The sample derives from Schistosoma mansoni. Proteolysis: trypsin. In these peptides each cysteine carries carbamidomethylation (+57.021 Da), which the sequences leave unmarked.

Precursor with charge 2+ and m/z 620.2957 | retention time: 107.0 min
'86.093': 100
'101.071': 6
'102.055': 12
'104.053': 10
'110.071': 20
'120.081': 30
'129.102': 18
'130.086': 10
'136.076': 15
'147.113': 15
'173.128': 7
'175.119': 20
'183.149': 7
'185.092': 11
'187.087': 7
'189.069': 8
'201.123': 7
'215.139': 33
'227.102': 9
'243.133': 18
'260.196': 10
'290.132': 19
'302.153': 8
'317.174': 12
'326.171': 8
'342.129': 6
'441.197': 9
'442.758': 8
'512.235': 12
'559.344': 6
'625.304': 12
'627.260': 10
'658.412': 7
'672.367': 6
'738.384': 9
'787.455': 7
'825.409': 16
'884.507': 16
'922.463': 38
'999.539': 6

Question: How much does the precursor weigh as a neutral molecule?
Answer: In daltons, 1238.577, from (m/z − 1.00728) × 2.

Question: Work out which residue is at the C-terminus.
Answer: It is arginine (R).

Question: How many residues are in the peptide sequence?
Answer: The peptide has 10 residues.

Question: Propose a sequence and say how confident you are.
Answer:
1. MWPSISEYAR (high)

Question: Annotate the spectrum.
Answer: [(175.119, "y1+"), (625.304, "y5+"), (738.384, "y6+"), (825.409, "y7+"), (922.463, "y8+"), (290.132, "a2+"), (102.055, "immonium E"), (104.053, "immonium M"), (136.076, "immonium Y")]